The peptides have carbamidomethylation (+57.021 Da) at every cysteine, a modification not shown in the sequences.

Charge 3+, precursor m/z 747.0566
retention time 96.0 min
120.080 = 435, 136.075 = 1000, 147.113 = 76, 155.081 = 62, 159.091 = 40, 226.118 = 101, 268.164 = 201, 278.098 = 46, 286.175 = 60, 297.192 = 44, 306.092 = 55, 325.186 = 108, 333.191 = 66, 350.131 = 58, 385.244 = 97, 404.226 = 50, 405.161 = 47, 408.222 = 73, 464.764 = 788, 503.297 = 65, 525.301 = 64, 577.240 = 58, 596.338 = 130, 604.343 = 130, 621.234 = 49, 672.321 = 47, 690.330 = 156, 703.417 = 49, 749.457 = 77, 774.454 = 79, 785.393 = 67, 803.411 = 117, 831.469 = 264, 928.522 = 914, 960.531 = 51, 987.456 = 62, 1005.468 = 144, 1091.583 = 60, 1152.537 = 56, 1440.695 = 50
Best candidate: (ac)-ATLVCLVSDFYPGAVTVAWK (almost certain, 99%)
Modified residues: acetylation on the N-terminus
Elemental formula: C105H159N23O29S
Theoretical neutral mass: 2238.1395 Da
Matched intensity: 72%
Backbone bonds with an ion: 10 of 19
Assigned peaks:
  120.08 F immonium
  136.08 Y immonium
  147.11 y1
  155.08 PG internal
  159.09 W immonium
  226.12 PGA internal
  325.19 PGAV internal
  333.19 y2
  350.13 SDF internal
  404.23 y3
  464.76 y9(2+)
  503.30 y4
  525.30 PGAVTV internal
  604.34 y5
  703.42 y6
  774.45 y7
  831.47 y8
  928.52 y9
  1091.58 y10

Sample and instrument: The analysed material came from Homo sapiens. The peptide ions were fragmented by HCD.